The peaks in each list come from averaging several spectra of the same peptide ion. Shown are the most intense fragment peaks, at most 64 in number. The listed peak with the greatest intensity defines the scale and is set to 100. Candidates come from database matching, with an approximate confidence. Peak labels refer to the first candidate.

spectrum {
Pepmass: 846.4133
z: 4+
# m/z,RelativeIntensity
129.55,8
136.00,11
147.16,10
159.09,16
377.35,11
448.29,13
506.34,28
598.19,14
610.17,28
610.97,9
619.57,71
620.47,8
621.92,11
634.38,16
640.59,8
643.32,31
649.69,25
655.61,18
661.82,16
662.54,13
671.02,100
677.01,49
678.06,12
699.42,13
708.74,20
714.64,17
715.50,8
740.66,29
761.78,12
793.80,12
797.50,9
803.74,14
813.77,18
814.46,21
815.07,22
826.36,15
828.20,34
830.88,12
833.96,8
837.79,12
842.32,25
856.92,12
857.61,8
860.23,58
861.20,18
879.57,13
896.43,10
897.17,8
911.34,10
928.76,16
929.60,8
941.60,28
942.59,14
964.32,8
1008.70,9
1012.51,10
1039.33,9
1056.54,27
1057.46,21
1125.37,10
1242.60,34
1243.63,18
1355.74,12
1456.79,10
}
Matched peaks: 147.16 -> y1, 377.35 -> y3, 448.29 -> y4, 634.38 -> y5, 797.50 -> y6, 941.60 -> y8, 1056.54 -> y9, 1242.60 -> y10, 621.92 -> y10^2, 1355.74 -> y11, 1456.79 -> y12, 1125.37 -> y19^2, 506.34 -> b4, 879.57 -> b7, 803.74 -> b14^2, 860.23 -> b15^2, 928.76 -> b16^2, 964.32 -> b17^2, 643.32 -> b17^3, 677.01 -> b18^3, 714.64 -> b19^3, 815.07 -> b21^3, 699.42 -> b6-17, 619.57 -> b16^3 or b5, 842.32 -> parent-18^4, 159.09 -> W immonium, 942.59 -> y8+i, 1057.46 -> y9+i, 1243.63 -> y10+i
Putative peptide: RYADLPYPSARPM[+15.9949]ALHATLWDGSYWATEK
Confidence in the match: firm, 99%
Lower-ranked matches: none
Chemical formula: C155H224N40O44S | Cleavages seen: 16 of 28 | Stretches of unproven order: R1-D4, L5-Y7, P8-A10, R11-A14, G22-S23, T27-E28

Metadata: This sample is of Zea mays origin. The fragments were produced by HCD. The fragment scans are low resolution (about ±0.5 m/z).